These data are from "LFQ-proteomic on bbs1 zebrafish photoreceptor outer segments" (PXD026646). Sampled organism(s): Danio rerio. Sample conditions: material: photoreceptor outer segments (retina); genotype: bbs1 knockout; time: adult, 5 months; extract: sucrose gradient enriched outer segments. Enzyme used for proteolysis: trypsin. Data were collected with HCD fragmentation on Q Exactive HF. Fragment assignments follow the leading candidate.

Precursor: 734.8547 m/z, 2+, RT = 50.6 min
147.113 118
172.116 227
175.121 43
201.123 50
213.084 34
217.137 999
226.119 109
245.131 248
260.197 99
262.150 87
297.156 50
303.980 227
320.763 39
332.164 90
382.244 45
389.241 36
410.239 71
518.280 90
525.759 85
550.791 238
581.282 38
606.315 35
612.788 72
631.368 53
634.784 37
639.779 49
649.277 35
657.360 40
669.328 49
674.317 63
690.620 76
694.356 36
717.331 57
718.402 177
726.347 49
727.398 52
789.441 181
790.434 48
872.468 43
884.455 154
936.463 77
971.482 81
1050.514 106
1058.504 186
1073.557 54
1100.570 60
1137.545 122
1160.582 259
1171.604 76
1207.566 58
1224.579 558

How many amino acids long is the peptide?
It has 13 residues.

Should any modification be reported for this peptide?
Yes. Modification entry: oxidation on M6.

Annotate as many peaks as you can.
147.113  y1
201.123  int. IS
217.137  a2
245.131  b2
260.197  y2
332.164  b3
389.241  y3
518.280  y4
525.759  y9 2+
612.788  y11 2+
631.368  y5
669.328  y12 2+
718.402  y6
726.347  parent-NH3 2+
789.441  y7
872.468  y8-CH4SO
936.463  y8
1050.514  y9
1137.545  y10
1160.582  y11-CH4SO
1207.566  y11-NH3
1224.579  y11

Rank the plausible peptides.
MISSNM(ox)ASLEEIK
Certainty: near certain

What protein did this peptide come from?
Pyruvate dehydrogenase E1 component subunit alpha (pdha1b, E7F9W7), residues 334 to 346.